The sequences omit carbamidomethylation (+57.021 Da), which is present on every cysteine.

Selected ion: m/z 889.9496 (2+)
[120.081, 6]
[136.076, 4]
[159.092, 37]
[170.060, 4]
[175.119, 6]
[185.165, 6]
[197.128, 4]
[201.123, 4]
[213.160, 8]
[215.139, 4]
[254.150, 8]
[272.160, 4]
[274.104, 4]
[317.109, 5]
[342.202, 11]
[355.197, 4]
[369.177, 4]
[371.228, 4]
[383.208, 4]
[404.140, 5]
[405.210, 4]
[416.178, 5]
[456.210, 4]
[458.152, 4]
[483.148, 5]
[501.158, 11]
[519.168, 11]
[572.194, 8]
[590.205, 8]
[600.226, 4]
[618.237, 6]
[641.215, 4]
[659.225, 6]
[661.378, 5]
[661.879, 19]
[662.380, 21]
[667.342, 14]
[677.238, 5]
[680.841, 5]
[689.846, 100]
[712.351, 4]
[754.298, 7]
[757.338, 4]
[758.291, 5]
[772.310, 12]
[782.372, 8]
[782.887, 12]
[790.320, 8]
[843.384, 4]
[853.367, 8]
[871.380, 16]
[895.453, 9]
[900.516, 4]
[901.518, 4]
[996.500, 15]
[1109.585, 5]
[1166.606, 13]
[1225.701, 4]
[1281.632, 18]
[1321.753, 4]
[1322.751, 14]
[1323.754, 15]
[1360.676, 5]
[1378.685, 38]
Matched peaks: 175.119 (y1), 405.210 (y3), 667.342 (y5), 782.372 (y6), 895.453 (y7), 996.500 (y8), 1109.585 (y9), 1166.606 (y10), 1281.632 (y11), 1378.685 (y12), 689.846 (y12^2), 782.887 (y13^2), 215.139 (b2), 1360.676 (y12-18), 680.841 (y12-18^2), 197.128 (b2-18), 383.208 (b3-18), 201.123 (internal-VT), 254.150 (internal-GLT-18), 272.160 (internal-GLT), 136.076 (imm. Y), 159.092 (imm. W)
First choice: ITWPN[+0.9840]GLTLDYVTER, firm
Modified residues: deamidation on N5 | Theoretical neutral mass: 1777.8887 Da | Precursor mass error: -2.3 ppm | Matched intensity: 52% | From protein: Prolow-density lipoprotein receptor-related protein 1 (LRP1, Q07954) | Taxon: Homo sapiens | Measured neutral mass: 1777.885 Da | Order not shown by the fragments: I1-T2, Y11-V12, T13-E14

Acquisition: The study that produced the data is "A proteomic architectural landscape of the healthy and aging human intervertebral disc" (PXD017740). The sample is from Homo sapiens. Conditions of this sample: material: intervertebral disc; extract: 4M guanidine hydrochloride extract, tryptic peptides; fraction: high pH reversed-phase fraction 2. Digestion enzyme: trypsin. MS instrument: Orbitrap Fusion Lumos | fragmentation: HCD.